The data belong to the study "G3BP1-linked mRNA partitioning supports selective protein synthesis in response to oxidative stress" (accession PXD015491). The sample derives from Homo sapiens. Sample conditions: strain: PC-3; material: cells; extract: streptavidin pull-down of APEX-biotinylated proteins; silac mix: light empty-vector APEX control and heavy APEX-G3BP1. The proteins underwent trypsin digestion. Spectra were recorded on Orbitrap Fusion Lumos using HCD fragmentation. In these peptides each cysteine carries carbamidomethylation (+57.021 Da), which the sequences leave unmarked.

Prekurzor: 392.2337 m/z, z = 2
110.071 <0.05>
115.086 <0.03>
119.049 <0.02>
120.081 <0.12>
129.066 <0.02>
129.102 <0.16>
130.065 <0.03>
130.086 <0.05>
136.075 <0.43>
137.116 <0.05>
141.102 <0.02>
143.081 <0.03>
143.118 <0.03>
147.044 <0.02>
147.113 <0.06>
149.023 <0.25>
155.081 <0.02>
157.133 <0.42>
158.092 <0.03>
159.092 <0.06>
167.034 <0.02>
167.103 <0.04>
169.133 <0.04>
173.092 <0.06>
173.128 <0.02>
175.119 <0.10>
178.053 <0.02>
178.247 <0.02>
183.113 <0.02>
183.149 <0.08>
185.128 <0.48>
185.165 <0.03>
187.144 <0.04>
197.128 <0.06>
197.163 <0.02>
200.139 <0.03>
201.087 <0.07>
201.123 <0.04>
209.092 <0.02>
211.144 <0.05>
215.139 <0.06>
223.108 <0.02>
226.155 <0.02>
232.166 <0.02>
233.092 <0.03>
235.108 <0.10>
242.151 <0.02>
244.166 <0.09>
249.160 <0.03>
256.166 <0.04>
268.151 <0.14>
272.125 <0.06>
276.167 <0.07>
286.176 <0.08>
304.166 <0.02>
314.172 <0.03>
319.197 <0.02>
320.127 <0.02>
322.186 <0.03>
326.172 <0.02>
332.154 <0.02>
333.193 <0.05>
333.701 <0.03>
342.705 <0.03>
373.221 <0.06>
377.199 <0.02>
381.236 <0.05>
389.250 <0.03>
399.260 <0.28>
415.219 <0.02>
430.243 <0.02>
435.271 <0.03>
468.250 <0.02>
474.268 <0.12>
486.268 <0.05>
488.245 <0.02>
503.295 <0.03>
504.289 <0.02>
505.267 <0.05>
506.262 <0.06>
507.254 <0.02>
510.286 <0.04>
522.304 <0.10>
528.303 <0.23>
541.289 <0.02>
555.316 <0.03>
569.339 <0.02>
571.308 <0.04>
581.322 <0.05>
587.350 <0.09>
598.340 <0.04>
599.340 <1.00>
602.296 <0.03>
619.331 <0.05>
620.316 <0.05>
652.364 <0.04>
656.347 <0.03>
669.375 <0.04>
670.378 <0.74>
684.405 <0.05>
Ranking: {"LAAEITR[Label:13C(6)15N(4)]": "99%"}
Mods: a heavy SILAC label on R7; Calculated monoisotopic mass: 782.4526 Da; Intensity explained: 49%; Bond coverage: 6 of 6; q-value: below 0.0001; Protein: Myosin phosphatase Rho-interacting protein (MPRIP, Q6WCQ1); Residues: 869-875; Species: Homo sapiens
Fragment matches:
mz,ion
599.340,b(6)
670.378,y(6)
185.128,b(2)
157.133,a(2)
399.260,y(3)
528.303,y(4)
286.176,y(2)
201.087,int(AE)
197.128,int(IT-H2O)
173.092,int(AE-CO)
215.139,int(IT)
272.125,int(AAE)
187.144,int(IT-CO)
256.166,b(3)
652.364,y(6)-H2O
143.081,int(AA)
115.086,int(AA-CO)
314.172,int(AEI)
415.219,int(AEIT)